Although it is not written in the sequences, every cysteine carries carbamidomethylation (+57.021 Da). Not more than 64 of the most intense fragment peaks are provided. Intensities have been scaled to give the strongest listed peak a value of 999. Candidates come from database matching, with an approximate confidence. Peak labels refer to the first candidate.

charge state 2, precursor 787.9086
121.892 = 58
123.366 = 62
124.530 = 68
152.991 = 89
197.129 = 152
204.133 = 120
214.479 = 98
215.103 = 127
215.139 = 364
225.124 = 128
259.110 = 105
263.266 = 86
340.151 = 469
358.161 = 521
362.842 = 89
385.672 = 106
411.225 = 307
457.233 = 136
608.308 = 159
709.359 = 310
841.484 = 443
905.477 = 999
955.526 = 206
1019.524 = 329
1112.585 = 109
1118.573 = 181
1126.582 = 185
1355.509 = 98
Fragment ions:
int. PV	197.129
y2	204.133
int. DV	215.103
a2	215.139
b2-H2O	225.124
b3-H2O	340.151
b3	358.161
b4	457.233
y6	608.308
y7	709.359
y9-CH4SO	841.484
y9	905.477
y10-CH4SO	955.526
y10	1019.524
y11	1118.573
Best match: EIDVVNPVTTM[Oxidation]GVGK (0.99)
PTMs: oxidation on M11 | Formula: C67H115N17O24S | Monoisotopic mass: 1573.8022 Da | Error: +0.3 ppm | Share of listed intensity explained: 76% | Bond coverage: 7 of 14 | Measured neutral mass: 1573.803 Da | Termini: one end was not made by the enzyme

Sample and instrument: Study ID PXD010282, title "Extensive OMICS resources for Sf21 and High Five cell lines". Species listed for the study: Spodoptera frugiperda and Trichoplusia ni. Sample conditions: strain: High Five; material: cells; extract: tryptic peptides, high pH reversed-phase prefractionated; method: MaxQuant Andromeda peak list, HCD FTMS. The digest was prepared with trypsin. Charge deconvolution was applied to those fragments whose charge was readable.